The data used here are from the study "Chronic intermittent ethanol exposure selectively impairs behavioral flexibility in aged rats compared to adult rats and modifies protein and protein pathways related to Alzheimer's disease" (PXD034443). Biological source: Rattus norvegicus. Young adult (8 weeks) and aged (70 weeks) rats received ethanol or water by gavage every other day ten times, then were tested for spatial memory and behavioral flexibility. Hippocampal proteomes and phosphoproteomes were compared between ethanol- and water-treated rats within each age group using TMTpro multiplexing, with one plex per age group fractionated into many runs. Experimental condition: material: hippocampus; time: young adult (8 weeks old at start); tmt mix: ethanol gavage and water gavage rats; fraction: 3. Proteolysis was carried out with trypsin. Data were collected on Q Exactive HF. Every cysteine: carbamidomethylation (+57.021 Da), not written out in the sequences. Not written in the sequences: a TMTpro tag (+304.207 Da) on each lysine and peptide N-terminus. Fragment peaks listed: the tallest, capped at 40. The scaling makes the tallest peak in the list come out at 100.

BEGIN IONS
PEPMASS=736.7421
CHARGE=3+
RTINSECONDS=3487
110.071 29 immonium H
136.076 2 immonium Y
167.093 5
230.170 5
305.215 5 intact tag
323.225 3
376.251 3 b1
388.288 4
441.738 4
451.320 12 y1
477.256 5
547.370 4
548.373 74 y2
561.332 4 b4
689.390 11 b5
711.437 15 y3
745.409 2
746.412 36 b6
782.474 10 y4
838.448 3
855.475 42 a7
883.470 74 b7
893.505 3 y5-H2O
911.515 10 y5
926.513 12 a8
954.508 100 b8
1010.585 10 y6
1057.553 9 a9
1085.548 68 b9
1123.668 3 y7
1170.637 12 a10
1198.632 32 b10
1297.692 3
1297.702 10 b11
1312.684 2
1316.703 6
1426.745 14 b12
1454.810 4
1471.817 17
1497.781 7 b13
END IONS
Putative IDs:
#1 AAGGQGHAMIVEAYPK [0.99]
Modified residues: only the fixed ones; Elemental formula: C86[13C]14H160N22[15N]4O27S; Precursor error: +1.2 ppm; Explained intensity: 90%; Bonds covered: 13 of 15; Taxon: Rattus norvegicus; Measured neutral mass: 2207.204 Da; Specificity: one end was not made by the enzyme; Stretches of unproven order: A2-G4